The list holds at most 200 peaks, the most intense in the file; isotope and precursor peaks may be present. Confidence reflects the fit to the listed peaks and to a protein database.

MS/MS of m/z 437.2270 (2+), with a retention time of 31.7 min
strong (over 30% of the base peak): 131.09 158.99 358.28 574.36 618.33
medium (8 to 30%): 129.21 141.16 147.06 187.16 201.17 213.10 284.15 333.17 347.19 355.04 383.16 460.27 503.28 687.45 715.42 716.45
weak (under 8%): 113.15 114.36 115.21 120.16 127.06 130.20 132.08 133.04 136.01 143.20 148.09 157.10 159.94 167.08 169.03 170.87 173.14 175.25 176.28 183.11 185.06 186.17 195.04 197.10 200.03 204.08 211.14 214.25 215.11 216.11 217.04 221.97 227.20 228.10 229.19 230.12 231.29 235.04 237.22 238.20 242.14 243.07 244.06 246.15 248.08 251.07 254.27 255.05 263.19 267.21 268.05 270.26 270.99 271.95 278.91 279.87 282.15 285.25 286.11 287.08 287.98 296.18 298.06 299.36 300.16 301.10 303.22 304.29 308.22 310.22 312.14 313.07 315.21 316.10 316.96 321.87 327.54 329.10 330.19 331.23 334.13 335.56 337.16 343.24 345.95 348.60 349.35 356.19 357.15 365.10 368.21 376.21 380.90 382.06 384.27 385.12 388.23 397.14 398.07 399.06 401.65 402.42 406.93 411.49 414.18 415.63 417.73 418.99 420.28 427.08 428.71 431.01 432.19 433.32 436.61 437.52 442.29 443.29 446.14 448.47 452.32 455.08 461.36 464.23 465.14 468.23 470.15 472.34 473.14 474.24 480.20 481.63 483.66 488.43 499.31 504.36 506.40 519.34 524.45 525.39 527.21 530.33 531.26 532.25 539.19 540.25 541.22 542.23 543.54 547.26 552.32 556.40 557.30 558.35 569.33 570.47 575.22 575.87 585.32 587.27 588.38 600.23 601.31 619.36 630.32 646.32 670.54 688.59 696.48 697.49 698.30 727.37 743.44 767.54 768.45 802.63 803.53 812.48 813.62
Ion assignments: 131.09 a_2, 141.16 b_2-H2O, 147.06 y_1, 228.10 a_3, 315.21 y_2-H2O, 316.10 y_2-NH3, 333.17 y_2, 358.28 y_6++, 432.19 y_3, 433.32 y_3 iso1, 442.29 b_5, 503.28 y_4, 504.36 y_4 iso1, 541.22 b_6, 542.23 b_6 iso1, 618.33 y_5, 619.36 y_5 iso1, 715.42 y_6, 716.45 y_6 iso1
Call: ASPDAVWK, probability 0.99
Modifications: none; Matched intensity: 38%; Cleavages seen: 6 of 7; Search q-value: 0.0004; Measured neutral mass: 872.439 Da

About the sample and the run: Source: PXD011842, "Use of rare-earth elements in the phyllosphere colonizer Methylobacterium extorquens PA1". Taxon: Methylorubrum extorquens PA1. The sample was digested using trypsin. The spectra come from Orbitrap Fusion, and fragmentation was by HCD. Fragments were measured at unit resolution, so match them within 0.5 m/z.